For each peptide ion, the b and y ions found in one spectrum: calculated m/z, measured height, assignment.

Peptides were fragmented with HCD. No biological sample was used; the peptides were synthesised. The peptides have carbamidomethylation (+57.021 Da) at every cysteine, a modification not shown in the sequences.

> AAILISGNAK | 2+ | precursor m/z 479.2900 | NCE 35
- 143.081 [15] <b2>
- 147.113 [33] <y1>
- 218.150 [12] <y2>
- 256.166 [58] <b3>
- 332.193 [10] <y3>
- 369.250 [13] <b4>
- 389.214 [20] <y4>
- 476.246 [76] <y5>
- 589.330 [100] <y6>
- 702.414 [71] <y7>
- 815.499 [12] <y8>

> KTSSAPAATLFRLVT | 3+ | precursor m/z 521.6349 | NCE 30
- 120.066 [31] <y1>
- 219.134 [5] <y2>
- 230.150 [4] <b2>
- 286.656 [18] <b6^2>
- 318.197 [1] <y5^2>
- 322.174 [7] <b7^2>
- 357.693 [8] <b8^2>
- 374.739 [2] <y6^2>
- 404.214 [2] <b4>
- 408.217 [6] <b9^2>
- 425.263 [1] <y7^2>
- 475.251 [48] <b5>
- 488.319 [14] <y4>
- 544.827 [1] <y10^2>
- 572.304 [1] <b6>
- 616.343 [21] <b12^2>
- 635.388 [100] <y5>
- 643.341 [43] <b7>
- 672.885 [35] <b13^2>
- 714.378 [32] <b8>
- 722.420 [16] <b14^2>
- 748.472 [35] <y6>
- 815.426 [21] <b9>
- 849.519 [25] <y7>
- 920.556 [9] <y8>
- 928.510 [2] <b10>
- 991.594 [3] <y9>

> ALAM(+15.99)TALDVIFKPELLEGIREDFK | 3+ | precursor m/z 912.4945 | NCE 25
- 147.113 [15] <y1>
- 185.128 [50] <b2>
- 256.166 [48] <b3>
- 294.181 [100] <y2>
- 403.201 [50] <b4>
- 504.249 [22] <b5>
- 575.286 [36] <b6>
- 688.370 [17] <b7>
- 723.385 [32] <y12^2>
- 803.397 [10] <b8>
- 860.967 [30] <y14^2>
- 902.465 [23] <b9>
- 917.509 [73] <y15^2>
- 967.043 [40] <y16^2>
- 1015.549 [13] <b10>
- 1024.557 [95] <y17^2>
- 1081.099 [97] <y18^2>
- 1116.617 [87] <y19^2>
- 1167.141 [85] <y20^2>
- 1221.651 [66] <b22^2>
- 1240.659 [35] <y21^2>
- 1276.177 [41] <y22^2>
- 1445.763 [15] <y12>

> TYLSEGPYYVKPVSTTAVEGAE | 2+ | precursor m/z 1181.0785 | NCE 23
- 148.060 [10] <y1>
- 219.098 [10] <y2>
- 265.118 [29] <b2>
- 276.119 [12] <y3>
- 378.202 [19] <b3>
- 405.162 [94] <y4>
- 465.234 [9] <b4>
- 504.230 [54] <y5>
- 575.267 [21] <y6>
- 594.277 [20] <b5>
- 651.298 [23] <b6>
- 676.315 [15] <y7>
- 777.362 [10] <y8>
- 864.395 [21] <y9>
- 929.467 [29] <b17^2>
- 948.965 [11] <y18^2>
- 979.001 [44] <b18^2>
- 992.481 [23] <y19^2>
- 1043.523 [100] <b19^2>
- 1049.023 [27] <y20^2>
- 1060.516 [39] <y11>
- 1072.033 [57] <b20^2>
- 1074.478 [30] <b9>
- 1107.552 [82] <b21^2>
- 1173.546 [73] <b10>
- 1188.611 [68] <y12>
- 1287.679 [34] <y13>
- 1301.641 [22] <b11>
- 1450.742 [30] <y14>
- 1497.762 [32] <b13>
- 1584.794 [10] <b14>
- 1685.842 [7] <b15>
- 1710.859 [36] <y16>
- 1767.880 [48] <y17>
- 1786.890 [17] <b16>
- 1857.927 [32] <b17>
- 1956.995 [62] <b18>

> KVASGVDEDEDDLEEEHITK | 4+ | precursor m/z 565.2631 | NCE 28
- 147.113 [21] <y1>
- 228.171 [7] <b2>
- 248.160 [42] <y2>
- 299.208 [16] <b3>
- 329.182 [2] <b7^2>
- 361.245 [14] <y3>
- 378.698 [5] <y6^2>
- 386.240 [8] <b4>
- 443.261 [100] <b5>
- 451.217 [3] <b9^2>
- 498.303 [21] <y4>
- 499.761 [20] <y8^2>
- 542.330 [74] <b6>
- 557.275 [30] <y9^2>
- 614.788 [57] <y10^2>
- 627.346 [16] <y5>
- 657.357 [55] <b7>
- 679.310 [30] <y11^2>
- 736.823 [64] <y12^2>
- 756.389 [37] <y6>
- 786.399 [9] <b8>
- 801.344 [14] <y13^2>
- 858.858 [24] <y14^2>
- 885.431 [49] <y7>
- 901.426 [10] <b9>
- 998.515 [14] <y8>
- 1113.542 [8] <y9>

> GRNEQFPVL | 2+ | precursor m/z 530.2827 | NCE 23
- 132.102 [11] <y1>
- 214.130 [1] <b2>
- 231.170 [1] <y2>
- 328.223 [51] <y3>
- 366.675 [8] <b6^2>
- 415.201 [100] <b7^2>
- 457.215 [2] <b4>
- 464.735 [46] <b8^2>
- 475.292 [9] <y4>
- 585.274 [14] <b5>
- 732.342 [94] <b6>
- 928.464 [27] <b8>

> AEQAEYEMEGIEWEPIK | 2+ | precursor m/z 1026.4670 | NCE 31
- 147.113 [31] <y1>
- 201.087 [34] <b2>
- 329.146 [73] <b3>
- 357.250 [100] <y3>
- 400.183 [27] <b4>
- 486.292 [16] <y4>
- 529.225 [20] <b5>
- 672.372 [29] <y5>
- 801.414 [29] <y6>
- 821.331 [5] <b7>
- 914.498 [5] <y7>
- 971.520 [42] <y8>
- 1100.562 [25] <y9>
- 1231.603 [39] <y10>
- 1360.645 [21] <y11>
- 1523.709 [20] <y12>
- 1652.751 [7] <y13>

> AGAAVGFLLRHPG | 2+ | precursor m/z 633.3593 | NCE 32
- 129.066 [5] <b2>
- 173.092 [44] <y2>
- 200.103 [32] <b3>
- 271.140 [44] <b4>
- 310.151 [6] <y3>
- 370.208 [7] <b5>
- 427.230 [2] <b6>
- 448.759 [7] <y8^2>
- 466.252 [9] <y4>
- 498.293 [9] <y9^2>
- 533.811 [9] <y10^2>
- 547.317 [2] <b11^2>
- 569.330 [5] <y11^2>
- 574.298 [2] <b7>
- 579.336 [14] <y5>
- 597.841 [4] <y12^2>
- 692.420 [17] <y6>
- 839.489 [18] <y7>
- 896.510 [100] <y8>
- 956.568 [16] <b10>
- 995.578 [29] <y9>
- 1066.616 [8] <y10>
- 1093.626 [24] <b11>

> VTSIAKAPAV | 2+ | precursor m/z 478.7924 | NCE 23
- 118.086 [13] <y1>
- 201.123 [65] <b2>
- 286.176 [14] <y3>
- 288.155 [5] <b3>
- 335.218 [2] <y7^2>
- 357.213 [6] <y4>
- 378.734 [6] <y8^2>
- 384.734 [2] <b8^2>
- 401.239 [4] <b4>
- 420.253 [7] <b9^2>
- 429.258 [12] <y9^2>
- 485.308 [11] <y5>
- 556.345 [54] <y6>
- 600.372 [2] <b6>
- 669.429 [20] <y7>
- 671.409 [10] <b7>
- 756.461 [100] <y8>
- 839.499 [17] <b9>
- 857.509 [15] <y9>

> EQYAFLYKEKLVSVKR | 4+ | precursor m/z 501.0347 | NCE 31
- 175.119 [37] <y1>
- 201.645 [3] <y3^2>
- 245.161 [10] <y4^2>
- 258.108 [12] <b2>
- 294.695 [10] <y5^2>
- 303.214 [12] <y2>
- 351.237 [13] <y6^2>
- 362.905 [5] <y9^3>
- 402.282 [13] <y3>
- 415.285 [8] <y7^2>
- 417.259 [20] <y10^3>
- 454.954 [51] <y11^3>
- 479.806 [14] <y8^2>
- 489.314 [77] <y4>
- 503.977 [100] <y12^3>
- 527.656 [99] <y13^3>
- 543.853 [38] <y9^2>
- 582.010 [82] <y14^3>
- 588.383 [44] <y5>
- 625.385 [83] <y10^2>
- 681.927 [53] <y11^2>
- 701.467 [19] <y6>
- 755.461 [51] <y12^2>
- 790.980 [21] <y13^2>
- 829.562 [6] <y7>
- 958.604 [8] <y8>